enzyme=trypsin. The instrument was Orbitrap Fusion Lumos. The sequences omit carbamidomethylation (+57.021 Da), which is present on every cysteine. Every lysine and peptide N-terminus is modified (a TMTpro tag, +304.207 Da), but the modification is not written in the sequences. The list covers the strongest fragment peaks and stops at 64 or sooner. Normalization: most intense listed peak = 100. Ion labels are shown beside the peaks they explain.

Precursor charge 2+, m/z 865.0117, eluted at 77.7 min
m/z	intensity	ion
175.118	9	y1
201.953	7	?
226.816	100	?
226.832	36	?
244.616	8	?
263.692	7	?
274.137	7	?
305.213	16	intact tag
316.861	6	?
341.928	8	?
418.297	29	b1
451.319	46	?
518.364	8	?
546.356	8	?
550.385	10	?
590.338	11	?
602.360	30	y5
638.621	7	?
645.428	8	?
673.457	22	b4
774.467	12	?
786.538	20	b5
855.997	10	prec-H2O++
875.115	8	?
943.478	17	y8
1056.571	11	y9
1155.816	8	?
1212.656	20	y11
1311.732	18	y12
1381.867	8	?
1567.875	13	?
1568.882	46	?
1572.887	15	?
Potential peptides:
1. LVGVIPEDQSVLR | 0.99
PTMs: only the fixed ones | Elemental formula: C71[13C]7H134N18[15N]2O23 | Monoisotopic mass: 1728.0106 Da | Explained intensity: 34% | Bond coverage: 6 of 12 | Precursor neutral mass: 1728.009 Da